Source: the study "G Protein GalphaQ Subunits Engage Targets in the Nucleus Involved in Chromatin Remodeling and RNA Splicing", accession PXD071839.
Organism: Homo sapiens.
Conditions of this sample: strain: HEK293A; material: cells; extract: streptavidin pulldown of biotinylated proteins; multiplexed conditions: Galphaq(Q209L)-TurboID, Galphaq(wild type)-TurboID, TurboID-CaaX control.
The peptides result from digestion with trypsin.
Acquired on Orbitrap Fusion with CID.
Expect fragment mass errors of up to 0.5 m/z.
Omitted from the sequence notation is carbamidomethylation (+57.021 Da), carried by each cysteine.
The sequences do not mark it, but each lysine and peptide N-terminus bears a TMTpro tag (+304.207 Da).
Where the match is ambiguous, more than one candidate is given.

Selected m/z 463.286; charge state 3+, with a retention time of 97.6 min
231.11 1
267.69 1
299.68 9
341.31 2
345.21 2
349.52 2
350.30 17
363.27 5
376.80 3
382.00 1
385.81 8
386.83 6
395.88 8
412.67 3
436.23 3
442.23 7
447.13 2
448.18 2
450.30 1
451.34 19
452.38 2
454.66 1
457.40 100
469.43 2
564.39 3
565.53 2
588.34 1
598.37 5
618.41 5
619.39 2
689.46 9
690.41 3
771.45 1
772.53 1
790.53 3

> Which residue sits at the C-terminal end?
K, that is, lysine.

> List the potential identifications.
SLLATM(+15.99)K 0.98

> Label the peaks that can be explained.
y2 2+ = 299.68 | b4 2+ = 345.21 | y3 2+ = 350.30 | y4-H2O 2+ = 376.80 | y4 2+ = 385.81 | b5 2+ = 395.88 | y5 2+ = 442.23 | y1 = 451.34 | y1 iso1 = 452.38 | prec-H2O 3+ = 457.40 | y2 = 598.37 | b3 = 618.41 | b3 iso1 = 619.39 | b4 = 689.46 | b4 iso1 = 690.41 | b5 = 790.53

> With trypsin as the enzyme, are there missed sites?
No site was missed.

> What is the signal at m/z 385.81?
m/z 385.81, ion y4 2+, the last 4 residues (ATMK), charge 2+.

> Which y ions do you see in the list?
y1, y2, y3, y4 and y5.

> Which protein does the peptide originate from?
Desmoplakin (DSP, P15924), residues 823 to 829.